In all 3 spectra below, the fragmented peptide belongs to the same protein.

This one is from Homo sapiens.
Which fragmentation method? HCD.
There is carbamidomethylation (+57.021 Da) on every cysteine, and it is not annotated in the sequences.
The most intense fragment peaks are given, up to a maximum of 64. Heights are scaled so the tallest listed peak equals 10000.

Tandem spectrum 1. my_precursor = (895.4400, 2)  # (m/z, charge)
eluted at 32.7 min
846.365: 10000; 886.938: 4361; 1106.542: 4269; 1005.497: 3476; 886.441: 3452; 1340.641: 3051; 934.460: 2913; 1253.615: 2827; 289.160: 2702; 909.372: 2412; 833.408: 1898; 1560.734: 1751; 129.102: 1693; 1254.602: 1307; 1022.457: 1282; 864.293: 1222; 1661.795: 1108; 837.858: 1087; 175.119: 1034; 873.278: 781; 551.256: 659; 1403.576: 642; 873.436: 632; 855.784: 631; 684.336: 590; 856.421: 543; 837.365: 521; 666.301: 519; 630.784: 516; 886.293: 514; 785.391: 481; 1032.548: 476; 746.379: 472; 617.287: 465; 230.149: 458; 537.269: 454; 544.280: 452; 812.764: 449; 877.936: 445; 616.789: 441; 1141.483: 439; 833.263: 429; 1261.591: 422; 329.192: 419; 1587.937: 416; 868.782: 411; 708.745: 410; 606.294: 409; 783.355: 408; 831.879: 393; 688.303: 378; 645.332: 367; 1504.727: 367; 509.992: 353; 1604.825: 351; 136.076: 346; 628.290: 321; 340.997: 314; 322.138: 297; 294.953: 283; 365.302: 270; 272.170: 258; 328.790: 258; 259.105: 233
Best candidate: KTGYSFTATSTTSQGPR
Estimated probability: 0.99
Competing matches: none in contention
Assigned peaks: {"parent-NH3++": 886.94, "y11+": 1106.54, "y10+": 1005.50, "parent-H2O++": 886.44, "y13+": 1340.64, "y9+": 934.46, "y12+": 1253.62, "y8+": 833.41, "y15+": 1560.73, "y16+": 1661.80, "y1+": 175.12, "b6+": 684.34, "b8+": 856.42, "b7+": 785.39, "y7+": 746.38, "b2+": 230.15, "b5+": 537.27, "y5+": 544.28, "y3+": 329.19, "y6+": 645.33, "imm(Y)": 136.08, "internal-TGY": 322.14, "y2+": 272.17}

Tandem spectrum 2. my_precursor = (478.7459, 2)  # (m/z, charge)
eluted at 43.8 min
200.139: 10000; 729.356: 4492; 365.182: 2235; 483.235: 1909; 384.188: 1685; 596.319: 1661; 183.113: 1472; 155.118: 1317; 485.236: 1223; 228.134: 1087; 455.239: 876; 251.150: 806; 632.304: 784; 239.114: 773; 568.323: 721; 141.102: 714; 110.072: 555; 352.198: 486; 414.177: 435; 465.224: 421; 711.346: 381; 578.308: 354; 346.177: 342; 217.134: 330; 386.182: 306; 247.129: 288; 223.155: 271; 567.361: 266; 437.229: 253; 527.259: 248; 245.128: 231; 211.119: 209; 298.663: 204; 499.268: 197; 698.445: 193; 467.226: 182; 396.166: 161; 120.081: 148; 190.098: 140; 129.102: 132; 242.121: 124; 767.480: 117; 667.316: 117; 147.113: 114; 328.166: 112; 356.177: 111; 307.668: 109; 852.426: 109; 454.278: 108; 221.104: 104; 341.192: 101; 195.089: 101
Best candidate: NIPFTHLD
Estimated probability: 0.99
Competing matches: none in contention
Assigned peaks: {"a2+": 200.14, "y6+": 729.36, "y6++": 365.18, "internal-PFTH": 483.24, "y3+": 384.19, "internal-PFTHL": 596.32, "y4+": 485.24, "b2+": 228.13, "internal-HL": 251.15, "y5+": 632.30, "internal-TH": 239.11, "imm(H)": 110.07, "internal-THL": 352.20, "y6-H2O+": 711.35, "internal-PFT": 346.18, "internal-PF-CO": 217.13, "internal-FTH": 386.18, "y2+": 247.13, "internal-HL-CO": 223.16, "internal-PF": 245.13, "internal-TH-CO": 211.12, "internal-FTHL": 499.27, "y4-H2O+": 467.23, "imm(F)": 120.08, "internal-PFT-H2O": 328.17, "y6-H2O++": 356.18, "internal-TH-H2O": 221.10}

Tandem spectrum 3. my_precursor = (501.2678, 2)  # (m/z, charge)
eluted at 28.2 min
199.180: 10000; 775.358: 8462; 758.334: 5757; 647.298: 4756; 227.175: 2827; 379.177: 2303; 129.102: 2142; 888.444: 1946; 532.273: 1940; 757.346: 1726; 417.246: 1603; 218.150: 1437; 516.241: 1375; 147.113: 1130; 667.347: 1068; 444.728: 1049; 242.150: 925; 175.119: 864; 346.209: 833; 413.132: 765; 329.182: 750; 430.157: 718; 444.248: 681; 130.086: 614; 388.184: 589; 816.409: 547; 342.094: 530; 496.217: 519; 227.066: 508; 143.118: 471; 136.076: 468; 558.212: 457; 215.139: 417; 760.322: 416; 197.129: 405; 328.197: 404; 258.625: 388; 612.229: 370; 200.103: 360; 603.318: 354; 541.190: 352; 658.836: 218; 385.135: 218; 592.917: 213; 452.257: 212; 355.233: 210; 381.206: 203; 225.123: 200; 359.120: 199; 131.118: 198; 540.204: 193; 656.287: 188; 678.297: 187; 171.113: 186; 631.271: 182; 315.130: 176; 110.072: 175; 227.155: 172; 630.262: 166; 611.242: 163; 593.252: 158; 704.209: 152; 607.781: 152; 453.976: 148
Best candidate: LLQDDAQAK
Estimated probability: 0.99
Competing matches: none in contention
Assigned peaks: {"a2+": 199.18, "y7+": 775.36, "y7-NH3+": 758.33, "y6+": 647.30, "b2+": 227.18, "y7-H2O++": 379.18, "y1-H2O+": 129.10, "y8+": 888.44, "y5+": 532.27, "y7-H2O+": 757.35, "y4+": 417.25, "y2+": 218.15, "y1+": 147.11, "y8++": 444.73, "internal-LQ": 242.15, "y3+": 346.21, "y3-NH3+": 329.18, "internal-QDDA": 430.16, "y1-NH3+": 130.09, "y7++": 388.18, "y3-H2O+": 328.20, "internal-AQ": 200.10, "b3+": 355.23, "internal-QDD": 359.12, "internal-DAQ": 315.13}

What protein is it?
Trem-like transcript 2 protein (TREML2, Q5T2D2).

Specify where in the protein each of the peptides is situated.
LLQDDAQAK (78-86), NIPFTHLD (132-139), KTGYSFTATSTTSQGPR (187-203).

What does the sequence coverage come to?
34 of its 321 residues (11%).